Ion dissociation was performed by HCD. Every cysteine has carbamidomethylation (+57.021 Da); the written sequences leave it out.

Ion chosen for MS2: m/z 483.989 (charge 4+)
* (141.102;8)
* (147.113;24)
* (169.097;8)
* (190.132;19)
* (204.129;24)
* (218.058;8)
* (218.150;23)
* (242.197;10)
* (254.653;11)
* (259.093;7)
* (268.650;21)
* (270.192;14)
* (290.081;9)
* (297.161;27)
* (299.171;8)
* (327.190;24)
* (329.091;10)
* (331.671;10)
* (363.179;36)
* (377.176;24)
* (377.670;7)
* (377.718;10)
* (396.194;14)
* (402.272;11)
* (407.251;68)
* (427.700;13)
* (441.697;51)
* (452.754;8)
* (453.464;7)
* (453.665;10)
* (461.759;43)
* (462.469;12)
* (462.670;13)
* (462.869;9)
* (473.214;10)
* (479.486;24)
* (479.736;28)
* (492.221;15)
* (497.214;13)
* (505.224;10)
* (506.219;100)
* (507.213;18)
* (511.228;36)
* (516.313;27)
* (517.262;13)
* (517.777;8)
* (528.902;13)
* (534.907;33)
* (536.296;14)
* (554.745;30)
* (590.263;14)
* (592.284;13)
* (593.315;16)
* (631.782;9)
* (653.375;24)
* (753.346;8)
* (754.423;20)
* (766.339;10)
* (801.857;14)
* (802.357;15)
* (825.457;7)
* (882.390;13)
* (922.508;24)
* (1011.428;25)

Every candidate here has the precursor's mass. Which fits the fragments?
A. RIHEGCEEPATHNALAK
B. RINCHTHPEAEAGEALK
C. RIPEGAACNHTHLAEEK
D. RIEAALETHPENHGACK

Option: A; peptide: RIHEGCEEPATHNALAK.

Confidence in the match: confident
Fragment ions:
y1 147.113
y2 218.150
y4 402.272
y5 516.313
y6 653.375
y6²⁺ 327.190
y7 754.423
y8 825.457
y9 922.508
y9²⁺ 461.759
b2 270.192
b3 407.251
b3²⁺ 204.129
b4 536.296
b4²⁺ 268.650
b5 593.315
b5²⁺ 297.161
b6 753.346
b6²⁺ 377.176
b7 882.390
b7²⁺ 441.697
b8 1011.428
b8²⁺ 506.219
b9²⁺ 554.745
b10²⁺ 590.263
b12³⁺ 473.214
b13²⁺ 766.339
b13³⁺ 511.228
b14²⁺ 801.857
b14³⁺ 534.907
y9-H2O²⁺ 452.754
b8-H2O²⁺ 497.214
b11-H2O²⁺ 631.782
a2 242.197
p-H2O⁴⁺ 479.486
p-NH3⁴⁺ 479.736
int(PA-CO) 141.102
int(PA) 169.097
int(GC) 218.058
int(EE) 259.093
int(CE) 290.081
int(NAL) 299.171
int(PATHNA) 592.284
b14²⁺+i 802.357